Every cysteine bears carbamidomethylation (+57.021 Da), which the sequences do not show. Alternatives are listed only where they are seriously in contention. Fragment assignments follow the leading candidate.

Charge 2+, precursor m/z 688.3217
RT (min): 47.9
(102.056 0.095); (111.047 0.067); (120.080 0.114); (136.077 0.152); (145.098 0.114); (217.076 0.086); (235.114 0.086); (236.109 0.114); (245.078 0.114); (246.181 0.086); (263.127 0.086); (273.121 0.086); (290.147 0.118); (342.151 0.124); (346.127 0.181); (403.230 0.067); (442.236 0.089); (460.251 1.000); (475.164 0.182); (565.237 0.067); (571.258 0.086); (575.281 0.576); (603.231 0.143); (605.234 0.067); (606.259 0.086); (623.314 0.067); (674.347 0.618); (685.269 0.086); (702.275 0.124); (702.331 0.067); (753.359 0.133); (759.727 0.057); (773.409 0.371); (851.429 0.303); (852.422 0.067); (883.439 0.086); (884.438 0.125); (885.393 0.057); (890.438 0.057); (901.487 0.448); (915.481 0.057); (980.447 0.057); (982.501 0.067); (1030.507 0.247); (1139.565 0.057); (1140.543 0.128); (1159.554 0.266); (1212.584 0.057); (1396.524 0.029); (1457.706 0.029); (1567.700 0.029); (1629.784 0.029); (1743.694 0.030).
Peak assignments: imm. E = 102.06, int(DE) = 245.08, y2-NH3+ = 273.12, y2+ = 290.15, b3+ = 346.13, y3+ = 403.23, y4-H2O+ = 442.24, y4+ = 460.25, b4+ = 475.16, y5+ = 575.28, b5+ = 603.23, y6+ = 674.35, b6-NH3+ = 685.27, y7+ = 773.41, y8-NH3+ = 884.44, y8+ = 901.49, y9+ = 1030.51, y10+ = 1159.55
Assignment: TDEEQVVDGLDR
Confidence in the match: 99%
Lower-ranked matches: none in contention
Chemical formula: C55H90N16O25
Theoretical neutral mass: 1374.6263 Da
Share of listed intensity explained: 62%
Bond coverage: 9 of 11
Stretches of unproven order: T1-D2, D11-R12

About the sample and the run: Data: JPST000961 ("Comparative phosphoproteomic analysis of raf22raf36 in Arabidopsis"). Biological source: Arabidopsis thaliana. Digestion was done with trypsin. The instrument was TripleTOF 5600.